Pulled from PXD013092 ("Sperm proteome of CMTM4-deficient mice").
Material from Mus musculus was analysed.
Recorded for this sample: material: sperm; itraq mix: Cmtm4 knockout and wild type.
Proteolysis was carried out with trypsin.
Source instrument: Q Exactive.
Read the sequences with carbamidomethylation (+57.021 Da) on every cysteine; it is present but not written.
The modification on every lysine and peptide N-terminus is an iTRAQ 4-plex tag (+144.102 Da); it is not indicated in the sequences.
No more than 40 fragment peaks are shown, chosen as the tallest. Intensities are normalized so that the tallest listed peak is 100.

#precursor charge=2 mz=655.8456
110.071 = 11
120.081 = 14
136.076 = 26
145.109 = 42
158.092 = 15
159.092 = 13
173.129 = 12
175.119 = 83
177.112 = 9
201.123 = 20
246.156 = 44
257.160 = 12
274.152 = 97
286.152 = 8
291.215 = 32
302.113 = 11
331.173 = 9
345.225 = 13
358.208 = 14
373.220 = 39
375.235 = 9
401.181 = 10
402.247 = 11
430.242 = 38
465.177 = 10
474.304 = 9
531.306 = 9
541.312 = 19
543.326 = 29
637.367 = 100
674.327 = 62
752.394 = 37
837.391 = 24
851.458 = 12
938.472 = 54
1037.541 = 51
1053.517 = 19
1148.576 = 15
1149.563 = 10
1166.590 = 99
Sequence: EVWDYVTVR - near certain
Modifications: only the fixed ones; Formula: C58[13C]3H91N14[15N]O17; Monoisotopic mass: 1309.6788 Da; Intensity explained: 71%; From protein: Retinoid-inducible serine carboxypeptidase (Scpep1, Q920A5); Position in protein: 38-46; Organism: Mus musculus; Neutral mass: 1309.677 Da; Order taken from the database: T7-V8
Identified fragments: {"175.119": "y1", "375.235": "y3", "474.304": "y4", "637.367": "y5", "752.394": "y6", "938.472": "y7", "1037.541": "y8", "274.152": "b1", "373.220": "b2", "674.327": "b4", "837.391": "b5", "158.092": "y1-NH3", "257.160": "y2-NH3", "358.208": "y3-NH3", "246.156": "a1", "345.225": "a2", "531.306": "a3", "173.129": "internal-VT-CO", "201.123": "internal-VT", "302.113": "internal-WD", "401.181": "internal-VWD", "465.177": "internal-WDY", "136.076": "imm(Y)", "159.092": "imm(W)", "145.109": "intact tag"}